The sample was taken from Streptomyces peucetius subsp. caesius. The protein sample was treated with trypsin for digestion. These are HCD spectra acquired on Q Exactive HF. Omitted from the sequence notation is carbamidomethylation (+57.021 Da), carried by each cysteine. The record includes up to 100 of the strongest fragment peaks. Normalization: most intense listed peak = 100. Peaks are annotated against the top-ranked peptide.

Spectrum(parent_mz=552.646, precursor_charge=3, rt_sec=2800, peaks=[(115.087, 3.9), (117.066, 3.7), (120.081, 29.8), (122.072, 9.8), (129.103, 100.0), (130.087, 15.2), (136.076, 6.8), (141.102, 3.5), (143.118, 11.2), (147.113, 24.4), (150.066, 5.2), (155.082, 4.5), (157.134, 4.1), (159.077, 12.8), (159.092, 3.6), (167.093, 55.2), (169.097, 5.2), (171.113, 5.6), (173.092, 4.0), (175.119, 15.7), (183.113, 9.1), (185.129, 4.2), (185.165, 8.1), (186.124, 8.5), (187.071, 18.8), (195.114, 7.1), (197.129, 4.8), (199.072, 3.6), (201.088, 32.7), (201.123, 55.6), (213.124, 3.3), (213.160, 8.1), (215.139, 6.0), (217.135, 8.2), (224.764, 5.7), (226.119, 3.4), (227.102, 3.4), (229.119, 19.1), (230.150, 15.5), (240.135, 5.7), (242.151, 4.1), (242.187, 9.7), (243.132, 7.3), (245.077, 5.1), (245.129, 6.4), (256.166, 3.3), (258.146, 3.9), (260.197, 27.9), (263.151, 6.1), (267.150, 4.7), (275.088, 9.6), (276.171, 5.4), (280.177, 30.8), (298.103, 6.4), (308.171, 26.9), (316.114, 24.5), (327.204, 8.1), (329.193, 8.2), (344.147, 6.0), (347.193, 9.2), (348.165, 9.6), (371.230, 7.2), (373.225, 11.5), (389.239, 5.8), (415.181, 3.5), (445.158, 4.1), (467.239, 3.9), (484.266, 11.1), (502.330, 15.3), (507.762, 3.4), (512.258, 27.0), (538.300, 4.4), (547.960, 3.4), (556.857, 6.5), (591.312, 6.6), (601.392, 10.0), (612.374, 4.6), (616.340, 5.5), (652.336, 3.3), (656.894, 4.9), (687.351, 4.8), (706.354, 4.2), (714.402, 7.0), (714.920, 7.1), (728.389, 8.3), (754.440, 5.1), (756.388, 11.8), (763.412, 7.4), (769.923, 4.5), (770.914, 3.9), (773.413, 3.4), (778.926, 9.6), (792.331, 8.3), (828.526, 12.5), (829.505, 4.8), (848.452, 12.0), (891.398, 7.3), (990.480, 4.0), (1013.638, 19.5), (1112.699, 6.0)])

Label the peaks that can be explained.
147.113 [y1 +K], 260.197 [y2 +L], 389.239 [y3 +E], 502.330 [y4 +L], 601.392 [y5 +V], 828.526 [y7 +NL], 1013.638 [y9 +GK], 1112.699 [y10 +V], 556.857 [y10^2+], 656.894 [y12^2+ +AE], 714.402 [y13^2+ +D], 778.926 [y14^2+ +E], 229.119 [b2 +VE], 344.147 [b3 +D], 415.181 [b4 +A], 129.103 [y1-H2O], 130.087 [y1-NH3], 242.187 [y2-H2O], 371.230 [y3-H2O], 612.374 [y11-H2O^2+], 769.923 [y14-H2O^2+], 201.123 [a2], 298.103 [int. EDA-H2O], 316.114 [int. EDA], 327.204 [int. NLV], 445.158 [int. EDAE]

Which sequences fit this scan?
{"VEDAEVGKNLVLELK": "firm"}